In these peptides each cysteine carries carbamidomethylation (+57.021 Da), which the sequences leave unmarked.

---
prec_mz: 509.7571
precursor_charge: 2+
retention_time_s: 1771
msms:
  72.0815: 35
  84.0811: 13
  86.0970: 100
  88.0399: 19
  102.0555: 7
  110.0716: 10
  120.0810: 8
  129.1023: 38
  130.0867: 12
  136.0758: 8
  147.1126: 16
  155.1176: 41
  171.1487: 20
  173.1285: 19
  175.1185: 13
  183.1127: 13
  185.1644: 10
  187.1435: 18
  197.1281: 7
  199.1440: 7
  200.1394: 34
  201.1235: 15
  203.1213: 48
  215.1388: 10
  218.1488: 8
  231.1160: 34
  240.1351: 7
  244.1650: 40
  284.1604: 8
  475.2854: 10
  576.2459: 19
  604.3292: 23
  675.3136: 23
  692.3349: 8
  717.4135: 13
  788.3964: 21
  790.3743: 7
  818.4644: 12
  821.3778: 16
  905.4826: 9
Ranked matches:
#1 VMIVGCDPK | 99%
Elemental formula: C43H75N11O13S2; Precursor mass error: +0.9 ppm; Matched intensity: 54%; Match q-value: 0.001; Protein: Nitrogenase iron protein (nifH, Q0RAV4); Neutral mass: 1017.500 Da
Explained peaks:
- 147.1126: y1
- 244.1650: y2
- 576.2459: y5
- 675.3136: y6
- 788.3964: y7
- 231.1160: b2
- 129.1023: y1-H2O
- 130.0867: y1-NH3
- 203.1213: a2
- 72.0815: V immonium
- 84.0811: K-NH3 immonium
- 86.0970: L/I immonium
- 88.0399: D immonium

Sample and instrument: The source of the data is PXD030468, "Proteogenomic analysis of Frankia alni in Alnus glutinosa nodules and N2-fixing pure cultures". The sample was prepared from Frankia alni. Experimental condition: strain: ACN14a. The peptides come from proteins digested with trypsin. The instrument used was Q Exactive HF.